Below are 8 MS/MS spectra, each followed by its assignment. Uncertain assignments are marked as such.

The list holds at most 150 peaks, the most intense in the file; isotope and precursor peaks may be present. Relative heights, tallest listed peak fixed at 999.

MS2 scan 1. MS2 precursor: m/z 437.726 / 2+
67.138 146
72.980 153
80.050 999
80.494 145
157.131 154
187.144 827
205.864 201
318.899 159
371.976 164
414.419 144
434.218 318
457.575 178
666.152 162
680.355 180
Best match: TIPEMQR (tentative)
Fragment assignments:
187.144: a2
434.218: y3

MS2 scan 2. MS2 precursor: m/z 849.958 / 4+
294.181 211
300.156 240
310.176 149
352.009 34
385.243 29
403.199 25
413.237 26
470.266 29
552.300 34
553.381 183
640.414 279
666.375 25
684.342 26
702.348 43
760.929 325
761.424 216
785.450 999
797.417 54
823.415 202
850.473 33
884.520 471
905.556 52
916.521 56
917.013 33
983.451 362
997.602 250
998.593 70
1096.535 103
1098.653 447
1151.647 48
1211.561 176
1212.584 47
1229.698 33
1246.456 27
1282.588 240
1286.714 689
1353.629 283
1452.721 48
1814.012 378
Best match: RIVAISPPAKDGSIDPLTLVAADIC[+57.0215]GVDEIYK (fairly confident)
Species: Nitrososphaera viennensis
Fragment assignments:
1814.012: b18-H2O
983.451: y8
760.929: b15++
1353.629: y12
640.414: b6
300.156: internal ADI
1282.588: y11
761.424: b15++ 13C
823.415: y7
553.381: b5
1211.561: y10
310.176: y2
1096.535: y9
916.521: b18++
905.556: b9
1452.721: y13
552.300: y4
385.243: internal TLVA

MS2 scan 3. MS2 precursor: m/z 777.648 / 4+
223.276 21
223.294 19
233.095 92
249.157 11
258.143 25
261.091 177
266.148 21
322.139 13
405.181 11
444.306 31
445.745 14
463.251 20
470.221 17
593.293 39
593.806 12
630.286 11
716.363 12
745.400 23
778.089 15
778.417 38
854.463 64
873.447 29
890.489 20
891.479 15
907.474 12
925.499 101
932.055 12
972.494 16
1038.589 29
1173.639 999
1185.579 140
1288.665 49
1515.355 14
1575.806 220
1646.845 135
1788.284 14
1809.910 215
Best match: MEPEDKSILAAIYASSLDPSVPAYDRLR (fairly confident)
Species: Nitrososphaera viennensis
Fragment assignments:
1173.639: y10
1575.806: y14
1809.910: y16
261.091: b2
1185.579: b11
1646.845: y15
233.095: a2
1288.665: y11
593.293: b11++
444.306: y3
873.447: y7-NH3
890.489: y7
470.221: internal PEDK
445.745: y7++
322.139: internal YAS

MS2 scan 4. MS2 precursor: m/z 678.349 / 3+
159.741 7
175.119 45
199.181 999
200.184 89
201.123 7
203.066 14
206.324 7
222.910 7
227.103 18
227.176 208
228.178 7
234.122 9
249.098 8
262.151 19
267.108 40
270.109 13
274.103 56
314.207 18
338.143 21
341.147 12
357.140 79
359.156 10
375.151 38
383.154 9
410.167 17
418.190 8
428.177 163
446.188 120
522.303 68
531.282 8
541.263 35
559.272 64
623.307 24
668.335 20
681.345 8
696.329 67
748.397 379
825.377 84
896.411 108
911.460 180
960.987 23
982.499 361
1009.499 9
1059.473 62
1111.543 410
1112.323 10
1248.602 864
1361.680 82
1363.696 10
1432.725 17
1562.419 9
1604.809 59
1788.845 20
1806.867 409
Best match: IISDATAIHEAYPEFLSR (confident)
Species: Nitrososphaera viennensis
Fragment assignments:
199.181: a2
1248.602: y10
1111.543: y9
1806.867: y16
748.397: y6
982.499: y8
227.176: b2
911.460: y7
200.184: a2 13C
1361.680: y11
522.303: y4
1604.809: y14
274.103: internal SDA
175.119: y1
267.108: internal HE
375.151: internal SDAT
1788.845: y16-H2O
262.151: y2
227.103: internal PE
314.207: b3
1432.725: y12
203.066: internal SD
359.156: internal DATA
681.345: y11++
249.098: internal HE-H2O
201.123: internal IS
228.178: b2 13C

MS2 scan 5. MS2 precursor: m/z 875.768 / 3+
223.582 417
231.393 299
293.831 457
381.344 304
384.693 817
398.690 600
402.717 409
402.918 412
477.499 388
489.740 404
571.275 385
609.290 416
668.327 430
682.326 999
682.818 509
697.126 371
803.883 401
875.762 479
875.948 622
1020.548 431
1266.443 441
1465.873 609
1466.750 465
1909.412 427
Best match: TREGSQHLSYGFIETNASVDKASK (tentative)
Fragment assignments:
682.326: b12++
398.690: b7++
1466.750: y14
1020.548: y10
489.740: b9-H2O++
571.275: b10-H2O++

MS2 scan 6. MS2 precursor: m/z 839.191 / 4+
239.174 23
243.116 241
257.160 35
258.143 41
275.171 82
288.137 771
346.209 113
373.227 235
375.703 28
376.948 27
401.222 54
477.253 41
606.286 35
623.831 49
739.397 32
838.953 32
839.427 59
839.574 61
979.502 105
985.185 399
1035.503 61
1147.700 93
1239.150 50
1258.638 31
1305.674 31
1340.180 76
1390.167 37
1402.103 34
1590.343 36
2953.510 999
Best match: VGMIPIARPLVHTLFESMDREEILEMAQK (fairly confident)
Species: Nitrososphaera viennensis
Fragment assignments:
2953.510: y25
288.137: b3
985.185: y25+++
373.227: a4
346.209: y3
1147.700: b11
275.171: y2
1035.503: y17++
401.222: b4
623.831: y10++
477.253: y4
258.143: y2-NH3
1590.343: y27-H2O++
257.160: y2-H2O
606.286: y5
1258.638: y21++

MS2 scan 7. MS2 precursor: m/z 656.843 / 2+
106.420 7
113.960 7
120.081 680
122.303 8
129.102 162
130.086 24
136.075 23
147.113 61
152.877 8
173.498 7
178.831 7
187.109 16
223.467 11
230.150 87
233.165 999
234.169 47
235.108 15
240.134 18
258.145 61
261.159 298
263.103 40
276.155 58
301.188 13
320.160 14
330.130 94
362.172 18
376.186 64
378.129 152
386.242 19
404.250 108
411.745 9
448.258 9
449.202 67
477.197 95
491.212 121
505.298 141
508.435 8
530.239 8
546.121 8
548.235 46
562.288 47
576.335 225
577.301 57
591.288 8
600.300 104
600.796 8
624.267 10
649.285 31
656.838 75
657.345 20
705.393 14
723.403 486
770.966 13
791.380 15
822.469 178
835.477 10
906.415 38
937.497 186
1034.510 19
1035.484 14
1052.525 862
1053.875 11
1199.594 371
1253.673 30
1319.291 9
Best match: IFDDVFATKEK (confident)
Species: Nitrososphaera viennensis
Fragment assignments:
233.165: a2
1052.525: y9
120.081: immonium F
723.403: y6
1199.594: y10
261.159: b2
576.335: y5
937.497: y8
822.469: y7
129.102: y1-H2O
378.129: internal FDD
505.298: y4
491.212: b4
404.250: y3
600.300: y10++
477.197: internal FDDV
330.130: internal DDV
230.150: internal TK
656.838: precursor++
376.186: b3
258.145: y2-H2O
147.113: y1
276.155: y2
234.169: a2 13C
263.103: internal FD
130.086: y1-NH3
657.345: precursor++ 13C
1034.510: y9-H2O
386.242: y3-H2O
362.172: internal DVF
235.108: internal FD-CO
320.160: internal FAT
705.393: y6-H2O
301.188: internal ATK
448.258: internal FATK

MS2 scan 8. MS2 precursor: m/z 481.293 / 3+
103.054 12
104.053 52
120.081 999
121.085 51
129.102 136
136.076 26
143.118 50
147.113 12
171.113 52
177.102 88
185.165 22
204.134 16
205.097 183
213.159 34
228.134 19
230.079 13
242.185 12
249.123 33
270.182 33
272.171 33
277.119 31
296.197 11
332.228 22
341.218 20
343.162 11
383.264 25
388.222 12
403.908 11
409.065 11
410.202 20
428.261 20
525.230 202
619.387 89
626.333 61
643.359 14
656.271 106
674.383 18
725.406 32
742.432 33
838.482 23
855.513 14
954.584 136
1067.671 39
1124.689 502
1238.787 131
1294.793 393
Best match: FGLGLVIVSQRPR (confident)
Species: Nitrososphaera viennensis
Fragment assignments:
120.081: immonium F
1124.689: y10
1294.793: y12
205.097: b2
954.584: y8
619.387: y11++
177.102: a2
626.333: y5-NH3
171.113: internal GL
121.085: immonium F 13C
143.118: internal GL-CO
1067.671: y9
213.159: internal LV
272.171: y2
742.432: y6
270.182: internal GLV
725.406: y6-NH3
383.264: internal LGLV
838.482: y7-NH3
185.165: internal LV-CO
428.261: y7++
341.218: internal GLGL
228.134: internal GLG
855.513: y7
643.359: y5

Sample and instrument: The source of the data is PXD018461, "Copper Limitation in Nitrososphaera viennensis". The sample was prepared from Nitrososphaera viennensis EN76. The peptides come from proteins digested with trypsin. Instrument for these spectra: Q Exactive Plus. Fragment m/z values are singly charged equivalents where a charge could be assigned, and as recorded otherwise.